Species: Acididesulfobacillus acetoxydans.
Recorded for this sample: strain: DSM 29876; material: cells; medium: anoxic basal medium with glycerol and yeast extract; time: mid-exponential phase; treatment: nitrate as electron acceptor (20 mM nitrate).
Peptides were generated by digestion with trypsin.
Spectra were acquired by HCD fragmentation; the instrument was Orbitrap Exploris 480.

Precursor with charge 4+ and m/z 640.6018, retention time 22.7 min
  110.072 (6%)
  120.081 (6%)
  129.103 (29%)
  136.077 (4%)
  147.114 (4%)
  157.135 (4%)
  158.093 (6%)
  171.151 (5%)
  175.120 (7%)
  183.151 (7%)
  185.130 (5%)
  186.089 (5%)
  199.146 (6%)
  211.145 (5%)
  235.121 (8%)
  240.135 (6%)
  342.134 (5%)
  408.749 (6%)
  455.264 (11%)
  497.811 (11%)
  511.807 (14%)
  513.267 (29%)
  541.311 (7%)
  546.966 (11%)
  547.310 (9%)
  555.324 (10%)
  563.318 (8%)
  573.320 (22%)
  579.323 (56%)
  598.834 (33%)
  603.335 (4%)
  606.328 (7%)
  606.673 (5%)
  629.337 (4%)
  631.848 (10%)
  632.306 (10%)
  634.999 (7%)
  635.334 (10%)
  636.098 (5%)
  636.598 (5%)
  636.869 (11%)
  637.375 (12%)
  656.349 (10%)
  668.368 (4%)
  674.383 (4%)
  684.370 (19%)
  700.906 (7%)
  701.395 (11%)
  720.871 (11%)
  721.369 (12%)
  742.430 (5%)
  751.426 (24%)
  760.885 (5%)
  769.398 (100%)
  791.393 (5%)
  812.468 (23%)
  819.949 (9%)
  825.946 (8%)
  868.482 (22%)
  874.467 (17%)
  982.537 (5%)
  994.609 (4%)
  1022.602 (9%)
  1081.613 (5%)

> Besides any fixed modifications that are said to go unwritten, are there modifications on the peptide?
Negative.

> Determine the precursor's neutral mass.
Computed: 2558.378 Da. Method: (m/z − 1.00728) × 4.

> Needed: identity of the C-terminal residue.
Residue: arginine (R).

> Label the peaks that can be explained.
175.12 → y1
547.31 → y5
408.75 → y7++
563.32 → y10++
598.83 → y11++
656.35 → y12++
720.87 → y13++
769.40 → y14++
513.27 → y14+++
825.95 → y15++
874.47 → y16++
555.32 → b5
684.37 → b6
812.47 → b7
455.26 → b8++
1022.60 → b9
511.81 → b9++
158.09 → y1-NH3
760.89 → y14-NH3++
994.61 → a9
636.10 → precursor-H2O++++
157.14 → int LA-CO
183.15 → int PL-CO
185.13 → int LA
211.15 → int PL
342.13 → int PED
721.37 → y13++ iso1

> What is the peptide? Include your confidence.
ARDLVEKPLPEDAPPDRLAIMGR
Confidence: 99%

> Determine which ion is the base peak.
mz=769.398; ion=y14++; description=the last 14 residues (PEDAPPDRLAIMGR), charge 2+